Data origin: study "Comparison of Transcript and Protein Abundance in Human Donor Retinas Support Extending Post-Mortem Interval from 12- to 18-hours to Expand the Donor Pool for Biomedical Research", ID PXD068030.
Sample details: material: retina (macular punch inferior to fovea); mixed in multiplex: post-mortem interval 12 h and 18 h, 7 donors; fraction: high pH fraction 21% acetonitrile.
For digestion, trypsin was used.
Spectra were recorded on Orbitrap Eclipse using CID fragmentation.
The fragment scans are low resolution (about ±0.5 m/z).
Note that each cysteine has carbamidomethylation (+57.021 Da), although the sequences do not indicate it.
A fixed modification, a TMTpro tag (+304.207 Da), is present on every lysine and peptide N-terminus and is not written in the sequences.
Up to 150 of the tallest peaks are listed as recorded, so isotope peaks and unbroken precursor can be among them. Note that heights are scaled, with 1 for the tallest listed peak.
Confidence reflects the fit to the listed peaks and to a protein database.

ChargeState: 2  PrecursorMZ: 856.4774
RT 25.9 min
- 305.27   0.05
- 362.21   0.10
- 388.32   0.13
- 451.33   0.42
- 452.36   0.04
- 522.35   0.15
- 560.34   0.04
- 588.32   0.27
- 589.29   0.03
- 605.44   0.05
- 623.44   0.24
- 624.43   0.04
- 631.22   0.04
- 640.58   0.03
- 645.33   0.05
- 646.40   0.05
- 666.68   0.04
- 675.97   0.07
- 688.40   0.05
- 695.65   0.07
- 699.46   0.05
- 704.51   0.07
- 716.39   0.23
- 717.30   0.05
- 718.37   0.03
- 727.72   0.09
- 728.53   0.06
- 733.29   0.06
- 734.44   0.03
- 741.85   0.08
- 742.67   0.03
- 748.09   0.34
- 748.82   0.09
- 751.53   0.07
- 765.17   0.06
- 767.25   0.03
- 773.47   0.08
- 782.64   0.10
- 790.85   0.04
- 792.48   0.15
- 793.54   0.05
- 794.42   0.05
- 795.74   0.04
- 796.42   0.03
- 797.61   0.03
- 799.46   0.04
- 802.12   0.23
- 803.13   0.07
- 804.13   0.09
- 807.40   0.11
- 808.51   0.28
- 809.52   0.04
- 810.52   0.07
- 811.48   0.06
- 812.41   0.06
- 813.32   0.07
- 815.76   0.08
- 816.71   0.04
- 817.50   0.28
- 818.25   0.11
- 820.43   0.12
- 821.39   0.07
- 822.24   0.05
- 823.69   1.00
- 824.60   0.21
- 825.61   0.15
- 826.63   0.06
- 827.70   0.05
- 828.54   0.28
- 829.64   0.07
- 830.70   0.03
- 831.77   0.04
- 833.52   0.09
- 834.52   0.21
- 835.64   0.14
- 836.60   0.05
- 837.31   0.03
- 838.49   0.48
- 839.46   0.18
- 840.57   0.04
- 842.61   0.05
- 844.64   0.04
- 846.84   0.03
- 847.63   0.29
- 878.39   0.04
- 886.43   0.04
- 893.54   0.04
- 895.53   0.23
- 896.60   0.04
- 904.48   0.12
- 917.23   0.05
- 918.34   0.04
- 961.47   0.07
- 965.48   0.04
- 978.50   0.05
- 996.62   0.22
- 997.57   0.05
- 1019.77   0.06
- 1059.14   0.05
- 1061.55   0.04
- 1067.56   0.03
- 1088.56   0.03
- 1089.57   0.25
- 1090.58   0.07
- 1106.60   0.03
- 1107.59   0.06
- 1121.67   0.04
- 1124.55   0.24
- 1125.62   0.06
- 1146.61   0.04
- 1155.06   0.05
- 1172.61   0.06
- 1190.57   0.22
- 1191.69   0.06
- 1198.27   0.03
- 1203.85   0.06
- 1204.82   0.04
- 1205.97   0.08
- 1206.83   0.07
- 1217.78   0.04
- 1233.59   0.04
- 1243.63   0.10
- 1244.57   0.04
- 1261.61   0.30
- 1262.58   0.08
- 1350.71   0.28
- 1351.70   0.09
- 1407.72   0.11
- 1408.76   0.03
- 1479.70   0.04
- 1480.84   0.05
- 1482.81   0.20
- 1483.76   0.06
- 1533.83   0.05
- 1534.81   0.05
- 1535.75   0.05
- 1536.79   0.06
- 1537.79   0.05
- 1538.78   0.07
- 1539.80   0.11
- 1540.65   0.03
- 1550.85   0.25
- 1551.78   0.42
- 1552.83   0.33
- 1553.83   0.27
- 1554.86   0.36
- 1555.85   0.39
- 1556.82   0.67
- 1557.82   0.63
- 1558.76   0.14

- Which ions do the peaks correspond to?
  362.21 b1 | 451.33 y1 | 452.36 y1 isotope | 522.35 y2 | 560.34 a3 | 588.32 b3 | 589.29 b3 isotope | 605.44 y3-H2O | 623.44 y3 | 624.43 y3 isotope | 688.40 a4 | 699.46 b4-NH3 | 716.39 b4 | 717.30 b4 isotope | 751.53 y4 | 799.46 b5-H2O | 808.51 y5 | 809.52 y5 isotope | 817.50 b5 | 847.63 parent-H2O++ | 886.43 b6-H2O | 895.53 y6 | 896.60 y6 isotope | 904.48 b6 | 961.47 b7 | 996.62 y7 | 997.57 y7 isotope | 1089.57 b8 | 1090.58 b8 isotope | 1106.60 y8-H2O | 1107.59 y8-NH3 | 1124.55 y8 | 1125.62 y8 isotope | 1172.61 b9-H2O | 1190.57 b9 | 1191.69 b9 isotope | 1243.63 b10-H2O | 1261.61 b10 | 1262.58 b10 isotope | 1350.71 y10 | 1351.70 y10 isotope

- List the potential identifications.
  GPEQTSGQTAK - 99%

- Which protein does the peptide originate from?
  Biorientation of chromosomes in cell division protein 1-like 1 (BOD1L1, Q8NFC6), residues 2507 to 2517.